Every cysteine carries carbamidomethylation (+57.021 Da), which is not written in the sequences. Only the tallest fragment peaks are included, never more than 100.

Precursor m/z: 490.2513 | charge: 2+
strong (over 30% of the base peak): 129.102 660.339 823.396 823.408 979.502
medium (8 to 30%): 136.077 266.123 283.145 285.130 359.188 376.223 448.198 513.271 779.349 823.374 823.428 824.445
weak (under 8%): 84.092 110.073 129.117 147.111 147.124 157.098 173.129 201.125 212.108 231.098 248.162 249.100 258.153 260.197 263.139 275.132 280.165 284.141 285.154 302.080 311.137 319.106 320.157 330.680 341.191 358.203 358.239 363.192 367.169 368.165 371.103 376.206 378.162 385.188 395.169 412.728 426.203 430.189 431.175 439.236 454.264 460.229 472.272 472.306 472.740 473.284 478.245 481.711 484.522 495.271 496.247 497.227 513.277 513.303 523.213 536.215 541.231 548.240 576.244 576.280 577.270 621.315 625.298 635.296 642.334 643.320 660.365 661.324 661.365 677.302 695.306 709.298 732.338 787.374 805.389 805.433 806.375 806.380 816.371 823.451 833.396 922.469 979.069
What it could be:
1. GVYFHQTK, confident, 99%
PTMs: none
Calculated mass: 978.4923 Da
Precursor mass error: -4.4 ppm
Share of listed intensity explained: 49%
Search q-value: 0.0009
Observed mass: 978.488 Da
Annotated peaks: 110.073 immonium H, 129.102 a(2), 136.077 immonium Y, 147.111 y(1), 157.098 b(2), 248.162 y(2), 320.157 b(3), 330.680 y(5)++, 358.203 y(3)-H2O, 359.188 y(3)-NH3, 367.169 internal HQT, 376.223 y(3), 448.198 internal YFH, 495.271 y(4)-H2O, 496.247 y(4)-NH3, 513.277 y(4), 642.334 y(5)-H2O, 643.320 y(5)-NH3, 660.339 y(5), 732.338 b(6), 805.389 y(6)-H2O, 806.380 y(6)-NH3, 816.371 b(7)-NH3, 823.408 y(6), 833.396 b(7), 922.469 y(7), 979.502 prec

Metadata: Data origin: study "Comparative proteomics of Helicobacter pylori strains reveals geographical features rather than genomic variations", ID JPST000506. Experimental condition: organism: Helicobacter pylori. Enzyme used for proteolysis: trypsin.